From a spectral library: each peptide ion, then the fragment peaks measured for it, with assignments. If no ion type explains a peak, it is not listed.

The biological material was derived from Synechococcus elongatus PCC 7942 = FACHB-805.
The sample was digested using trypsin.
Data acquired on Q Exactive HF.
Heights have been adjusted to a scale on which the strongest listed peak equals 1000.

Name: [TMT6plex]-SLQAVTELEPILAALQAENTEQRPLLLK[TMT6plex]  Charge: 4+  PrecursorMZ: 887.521
(183.149,921) internal PI-CO, (211.144,778) internal PI, (230.170,864) intact tag, (231.098,261) internal TE, (243.134,214) internal EL, (324.228,449) internal PIL, (376.276,750) y1, (395.266,259) internal PILA, (489.360,260) y2, (558.345,400) b3
(629.382,1000) b4, (728.450,893) b5, (785.463,293) y11++, (811.488,194) b6-H2O, (812.581,336) y5, (820.981,515) y12++, (829.498,286) b6, (885.009,504) y13++, (941.551,522) y14++, (958.541,896) b7
(977.070,461) y15++, (1012.590,449) y16++, (1069.130,264) y17++, (1071.625,357) b8, (1174.199,383) y19++, (1200.668,942) b9
Confidence in the match: 0.99

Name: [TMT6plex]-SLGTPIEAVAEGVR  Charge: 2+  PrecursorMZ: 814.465
(158.092,176) y1-NH3, (175.119,675) y1, (230.170,1000) intact tag, (258.109,94) internal AEG, (289.207,98) a1, (317.202,292) b1, (331.208,297) y3, (340.187,101) internal PIE, (430.286,159) b2, (487.308,207) b3
(560.361,122) a4, (588.356,286) b4, (701.395,139) y7, (1040.574,249) y10, (1198.643,141) y12
Confidence in the match: 0.99

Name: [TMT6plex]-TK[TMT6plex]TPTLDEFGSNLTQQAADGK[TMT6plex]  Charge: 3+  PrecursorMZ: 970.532
(120.081,50) imm. F, (230.114,65) internal TQ, (230.170,342) intact tag, (376.276,102) y1, (395.266,73) b3++, (433.297,1000) y2, (494.316,109) b5++, (548.325,318) y3, (550.858,74) b6++, (608.371,704) b7++
(619.361,408) y4, (672.893,396) b8++, (688.476,96) b2, (690.399,457) y5, (746.427,156) b9++, (774.938,229) b10++, (789.524,154) b3, (800.446,60) y6-H2O, (801.430,135) y6-NH3, (809.449,114) b11-H2O++
(818.456,348) y6, (866.470,143) b12-H2O++, (875.475,354) b12++, (929.490,118) y7-NH3, (932.017,97) b13++, (946.516,120) y7, (973.536,61) b14-H2O++, (987.626,49) b5, (1047.564,231) y8, (1100.709,53) b6
(1215.736,172) b7, (1344.781,94) b8, (1491.847,53) b9
Confidence in the match: 0.99